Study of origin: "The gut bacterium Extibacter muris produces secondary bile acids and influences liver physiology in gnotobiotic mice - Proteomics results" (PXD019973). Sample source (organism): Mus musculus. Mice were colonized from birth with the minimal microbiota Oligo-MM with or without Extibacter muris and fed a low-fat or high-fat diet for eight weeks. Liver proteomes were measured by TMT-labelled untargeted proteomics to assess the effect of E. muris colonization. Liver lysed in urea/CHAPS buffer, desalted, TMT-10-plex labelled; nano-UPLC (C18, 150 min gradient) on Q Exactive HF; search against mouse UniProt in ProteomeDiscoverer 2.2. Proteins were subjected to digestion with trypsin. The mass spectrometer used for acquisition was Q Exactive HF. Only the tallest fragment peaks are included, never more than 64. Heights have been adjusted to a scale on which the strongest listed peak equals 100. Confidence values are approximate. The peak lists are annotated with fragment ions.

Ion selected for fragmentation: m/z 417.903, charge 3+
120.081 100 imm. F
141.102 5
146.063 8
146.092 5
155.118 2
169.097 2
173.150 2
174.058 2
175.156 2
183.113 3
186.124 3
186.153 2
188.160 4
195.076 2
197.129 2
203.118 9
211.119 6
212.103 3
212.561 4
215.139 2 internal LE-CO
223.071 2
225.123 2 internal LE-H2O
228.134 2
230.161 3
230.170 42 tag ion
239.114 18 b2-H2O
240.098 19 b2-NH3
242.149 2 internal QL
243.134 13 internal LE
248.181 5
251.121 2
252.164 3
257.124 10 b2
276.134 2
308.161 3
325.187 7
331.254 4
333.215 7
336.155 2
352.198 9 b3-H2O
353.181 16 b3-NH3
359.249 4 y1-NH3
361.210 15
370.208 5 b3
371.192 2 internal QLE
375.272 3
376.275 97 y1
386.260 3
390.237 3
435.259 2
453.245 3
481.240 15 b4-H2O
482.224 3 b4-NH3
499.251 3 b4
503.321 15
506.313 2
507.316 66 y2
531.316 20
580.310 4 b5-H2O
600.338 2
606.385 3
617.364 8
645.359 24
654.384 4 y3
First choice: QQLEVFMK[TMT6plex]
Certainty: very strong, 99%
Monoisotopic mass: 1250.6896 Da | Cleavages seen: 6 of 7 | Residues the ladder does not order: none